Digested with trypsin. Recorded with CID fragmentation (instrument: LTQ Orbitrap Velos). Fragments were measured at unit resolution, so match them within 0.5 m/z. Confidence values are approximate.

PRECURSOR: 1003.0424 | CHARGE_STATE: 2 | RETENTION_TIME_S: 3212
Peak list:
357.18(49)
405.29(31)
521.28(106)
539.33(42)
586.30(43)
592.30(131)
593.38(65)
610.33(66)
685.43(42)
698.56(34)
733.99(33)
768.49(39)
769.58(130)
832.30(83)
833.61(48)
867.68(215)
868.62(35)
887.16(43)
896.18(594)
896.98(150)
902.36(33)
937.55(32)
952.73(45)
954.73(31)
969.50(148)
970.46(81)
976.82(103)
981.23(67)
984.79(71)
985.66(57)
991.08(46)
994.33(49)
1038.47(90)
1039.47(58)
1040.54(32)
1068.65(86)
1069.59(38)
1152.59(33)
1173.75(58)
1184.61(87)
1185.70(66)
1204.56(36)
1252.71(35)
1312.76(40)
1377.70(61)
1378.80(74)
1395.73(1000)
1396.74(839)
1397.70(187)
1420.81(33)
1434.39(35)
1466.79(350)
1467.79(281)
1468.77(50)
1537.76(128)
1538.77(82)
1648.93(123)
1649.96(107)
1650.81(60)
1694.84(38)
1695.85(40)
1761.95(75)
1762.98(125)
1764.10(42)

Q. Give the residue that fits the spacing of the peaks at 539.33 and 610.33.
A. The peaks are 71.00 apart, matching alanine (A) with residue mass 71.04.

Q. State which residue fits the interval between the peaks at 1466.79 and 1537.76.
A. Delta = 70.97; match: alanine (A) (residue mass 71.04).

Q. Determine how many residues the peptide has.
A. A total of 19 residues.

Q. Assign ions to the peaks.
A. y3 (357.18), y5 (586.30), y6 (685.43), y7 (832.30), y8 (969.50), y9 (1068.65), y12 (1395.73), y12++ (698.56), y13 (1466.79), y13++ (733.99), y14 (1537.76), y14++ (769.58), y16++ (867.68), y17++ (896.18), b6 (539.33), b7 (610.33), b10 (937.55), b12 (1173.75), b16 (1648.93), b17 (1761.95), y12-H2O (1377.70), y12-NH3 (1378.80), b6-H2O (521.28), b7-H2O (592.30), y8 isotope (970.46), y9 isotope (1069.59), y12 isotope (1396.74), y13 isotope (1467.79), y14 isotope (1538.77), b16 isotope (1649.96)

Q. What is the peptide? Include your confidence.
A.
- TLGPVAAPTEVHFVNDLPK [almost certain]

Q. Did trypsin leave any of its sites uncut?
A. Missed cleavages: none.

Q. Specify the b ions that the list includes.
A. b6, b7, b10, b12, b16 and b17.